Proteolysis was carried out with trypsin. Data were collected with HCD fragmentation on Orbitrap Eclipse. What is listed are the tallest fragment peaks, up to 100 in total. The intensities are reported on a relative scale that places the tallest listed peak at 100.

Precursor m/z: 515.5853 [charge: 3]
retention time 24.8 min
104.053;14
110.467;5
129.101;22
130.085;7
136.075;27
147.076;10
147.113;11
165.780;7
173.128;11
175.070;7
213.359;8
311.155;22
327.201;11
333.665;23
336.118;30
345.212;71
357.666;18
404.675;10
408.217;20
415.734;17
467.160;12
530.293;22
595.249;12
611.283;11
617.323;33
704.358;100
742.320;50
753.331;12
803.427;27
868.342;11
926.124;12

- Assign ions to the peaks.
  147.113  y1 +K
345.212  y3 +PT
530.293  y5 +GQ
617.323  y6 +S
704.358  y7 +S
803.427  y8 +V
611.283  b5
742.320  b6 +M
129.101  y1-H2O
130.085  y1-NH3
327.201  y3-H2O
147.076  SS-CO internal
175.070  SS internal
336.118  DGY internal
467.160  DGYM internal
104.053  immonium M
136.075  immonium Y

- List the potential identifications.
  FKDGYMVSSGQPTK, probability 99%